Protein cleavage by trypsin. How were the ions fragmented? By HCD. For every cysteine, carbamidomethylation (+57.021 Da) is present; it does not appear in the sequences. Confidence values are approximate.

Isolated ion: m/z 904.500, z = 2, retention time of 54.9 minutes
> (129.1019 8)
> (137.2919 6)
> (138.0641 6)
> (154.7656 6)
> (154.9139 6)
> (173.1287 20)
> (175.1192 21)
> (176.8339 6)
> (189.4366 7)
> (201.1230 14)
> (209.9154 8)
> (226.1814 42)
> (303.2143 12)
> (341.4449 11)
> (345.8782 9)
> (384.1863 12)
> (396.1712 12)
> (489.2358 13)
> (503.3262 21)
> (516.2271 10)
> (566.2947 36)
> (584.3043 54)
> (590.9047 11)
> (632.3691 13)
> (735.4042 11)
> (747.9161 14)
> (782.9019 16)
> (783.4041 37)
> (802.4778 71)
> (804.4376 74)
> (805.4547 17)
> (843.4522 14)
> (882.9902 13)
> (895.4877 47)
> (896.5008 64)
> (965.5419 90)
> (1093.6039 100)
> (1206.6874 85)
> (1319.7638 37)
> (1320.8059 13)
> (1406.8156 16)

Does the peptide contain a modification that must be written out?
No, nothing to report.

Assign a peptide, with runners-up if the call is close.
TVNSSILQYGLESLKR
Assignment confidence: 0.99

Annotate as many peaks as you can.
173.1287 a2, 175.1192 y1, 201.1230 b2, 303.2143 y2, 384.1863 b4-H2O, 489.2358 b5, 503.3262 y4, 584.3043 b6-H2O, 632.3691 y5, 802.4778 y7, 804.4376 y14++, 843.4522 b8, 895.4877 precursor-H2O++, 965.5419 y8, 1093.6039 y9, 1206.6874 y10, 1319.7638 y11, 1406.8156 y12

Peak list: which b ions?
b2, b5 and b8.